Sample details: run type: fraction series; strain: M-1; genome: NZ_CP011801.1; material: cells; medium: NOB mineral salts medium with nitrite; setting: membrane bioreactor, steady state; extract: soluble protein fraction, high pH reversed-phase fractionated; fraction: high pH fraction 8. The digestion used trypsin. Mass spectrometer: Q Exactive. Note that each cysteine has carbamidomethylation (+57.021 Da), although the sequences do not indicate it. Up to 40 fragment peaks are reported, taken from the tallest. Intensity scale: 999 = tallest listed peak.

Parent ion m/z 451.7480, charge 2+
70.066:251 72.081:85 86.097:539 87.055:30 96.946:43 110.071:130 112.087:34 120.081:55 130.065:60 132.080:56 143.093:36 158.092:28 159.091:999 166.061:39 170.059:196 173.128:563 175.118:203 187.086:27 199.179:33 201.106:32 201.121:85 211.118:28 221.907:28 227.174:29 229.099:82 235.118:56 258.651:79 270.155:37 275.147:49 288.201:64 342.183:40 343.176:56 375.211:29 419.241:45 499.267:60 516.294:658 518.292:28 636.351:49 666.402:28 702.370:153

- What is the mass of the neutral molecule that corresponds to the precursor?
  901.481 Da, found by subtracting 1.00728 from the m/z and multiplying the difference by 2.

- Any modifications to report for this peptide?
  No, none to report.

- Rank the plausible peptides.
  {"SLWPMLR": 0.99}

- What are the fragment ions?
  y_1+: 175.118
y_2+: 288.201
y_3+: 419.241
y_4+: 516.294
y_4++: 258.651
y_5+: 702.370
b_2+: 201.121
y_1-NH3+: 158.092
y_4-NH3+: 499.267
y_5-NH3++: 343.176
a_2+: 173.128
internal PM-CO: 201.106
internal PM: 229.099
internal PML: 342.183
Imm-P: 70.066
Imm-L/I: 86.097
Imm-R-NH3: 112.087
Imm-W: 159.091